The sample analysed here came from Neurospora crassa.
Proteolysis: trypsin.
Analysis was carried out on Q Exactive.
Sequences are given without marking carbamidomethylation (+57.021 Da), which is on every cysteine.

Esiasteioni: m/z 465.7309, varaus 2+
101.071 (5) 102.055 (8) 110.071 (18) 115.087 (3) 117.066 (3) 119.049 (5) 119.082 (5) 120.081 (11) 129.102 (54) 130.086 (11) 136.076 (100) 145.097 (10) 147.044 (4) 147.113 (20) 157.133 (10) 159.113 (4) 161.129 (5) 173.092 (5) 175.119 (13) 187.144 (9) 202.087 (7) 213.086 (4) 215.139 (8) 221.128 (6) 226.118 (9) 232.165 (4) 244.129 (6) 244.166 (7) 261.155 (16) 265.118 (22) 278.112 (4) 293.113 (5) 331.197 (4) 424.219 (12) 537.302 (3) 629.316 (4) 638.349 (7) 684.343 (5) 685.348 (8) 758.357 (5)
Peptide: YETLYNK
ID confidence: fairly confident, 90%
Alternatives: none
Modifications: none | Precursor mass error: -2.4 ppm | Bond coverage: 5 of 6
Peaks accounted for: 102.055 (E immonium); 129.102 (y1-H2O); 130.086 (y1-NH3); 136.076 (Y immonium); 147.113 (y1); 187.144 (TL-CO internal); 215.139 (TL internal); 244.129 (y2-NH3); 261.155 (y2); 265.118 (a2); 278.112 (YN internal); 293.113 (b2); 424.219 (y3); 537.302 (y4); 638.349 (y5)